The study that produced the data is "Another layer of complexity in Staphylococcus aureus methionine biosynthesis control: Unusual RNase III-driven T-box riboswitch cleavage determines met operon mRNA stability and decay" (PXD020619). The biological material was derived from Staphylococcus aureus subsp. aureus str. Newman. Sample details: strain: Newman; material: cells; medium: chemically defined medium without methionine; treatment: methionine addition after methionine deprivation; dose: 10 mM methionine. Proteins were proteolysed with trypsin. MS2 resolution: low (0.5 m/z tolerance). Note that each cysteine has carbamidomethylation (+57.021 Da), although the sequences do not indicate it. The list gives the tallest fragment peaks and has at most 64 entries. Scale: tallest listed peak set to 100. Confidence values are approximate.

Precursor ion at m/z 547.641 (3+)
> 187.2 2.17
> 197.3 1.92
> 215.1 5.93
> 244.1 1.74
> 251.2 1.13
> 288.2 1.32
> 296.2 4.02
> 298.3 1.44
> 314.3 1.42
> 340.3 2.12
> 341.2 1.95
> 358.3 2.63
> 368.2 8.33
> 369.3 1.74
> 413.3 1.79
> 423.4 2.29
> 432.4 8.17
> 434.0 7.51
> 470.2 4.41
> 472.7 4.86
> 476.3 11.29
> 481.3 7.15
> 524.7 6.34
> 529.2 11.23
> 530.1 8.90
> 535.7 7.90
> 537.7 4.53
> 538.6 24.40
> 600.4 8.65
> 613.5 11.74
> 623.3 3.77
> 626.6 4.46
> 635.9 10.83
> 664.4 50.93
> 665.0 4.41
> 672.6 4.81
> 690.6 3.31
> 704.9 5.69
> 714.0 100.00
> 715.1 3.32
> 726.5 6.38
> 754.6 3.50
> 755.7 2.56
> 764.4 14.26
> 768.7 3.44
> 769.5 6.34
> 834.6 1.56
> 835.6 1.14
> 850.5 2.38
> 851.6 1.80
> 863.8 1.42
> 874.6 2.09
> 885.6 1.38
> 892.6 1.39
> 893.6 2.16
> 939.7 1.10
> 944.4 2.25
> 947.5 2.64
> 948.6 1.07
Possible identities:
1. ITVGASPAPHAEILEK(+8) [0.99]
Elemental formula: C67[13C]6H121N17[15N]2O23; Calculated monoisotopic mass: 1639.9025 Da; Explained intensity: 54%; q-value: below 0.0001; Protein match: Lipoprotein (NWMN_0782, A0A0H3K6X5); Measured neutral mass: 1639.901 Da
What each peak is:
944.4,y8
472.7,y8 2+
600.4,y11 2+
635.9,y12 2+
664.4,y13 2+
714.0,y14 2+
476.3,y14 3+
764.4,y15 2+
215.1,b2
529.2,b6
296.2,b3-H2O
187.2,a2